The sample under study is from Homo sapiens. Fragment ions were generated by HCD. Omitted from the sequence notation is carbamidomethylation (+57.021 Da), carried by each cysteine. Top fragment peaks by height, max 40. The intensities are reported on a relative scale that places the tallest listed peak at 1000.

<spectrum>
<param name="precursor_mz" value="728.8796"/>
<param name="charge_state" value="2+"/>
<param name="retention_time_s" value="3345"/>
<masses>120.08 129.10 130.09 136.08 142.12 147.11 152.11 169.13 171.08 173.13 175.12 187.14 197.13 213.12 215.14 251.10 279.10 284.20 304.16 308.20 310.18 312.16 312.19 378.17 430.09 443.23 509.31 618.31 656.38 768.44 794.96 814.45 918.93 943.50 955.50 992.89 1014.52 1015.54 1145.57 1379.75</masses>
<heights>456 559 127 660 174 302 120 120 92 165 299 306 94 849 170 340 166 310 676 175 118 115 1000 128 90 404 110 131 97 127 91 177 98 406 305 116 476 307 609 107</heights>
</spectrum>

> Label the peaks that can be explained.
120.08 immonium F, 129.10 y1-H2O, 130.09 y1-NH3, 147.11 y1, 213.12 b2, 284.20 a3, 312.19 b3, 443.23 b4, 509.31 y4, 656.38 y5, 814.45 y7, 943.50 y8, 1014.52 y9, 1145.57 y10

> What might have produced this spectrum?
[Acetyl]-VAVMAESAFSFKK
Certainty: 0.99
Also possible: nothing close

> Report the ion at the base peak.
At m/z 312.19: b3, corresponding to the first 3 residues (VAV), charge 1+.

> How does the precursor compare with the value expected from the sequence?
We calculate m/z 728.8789, so the error is +1.0 ppm.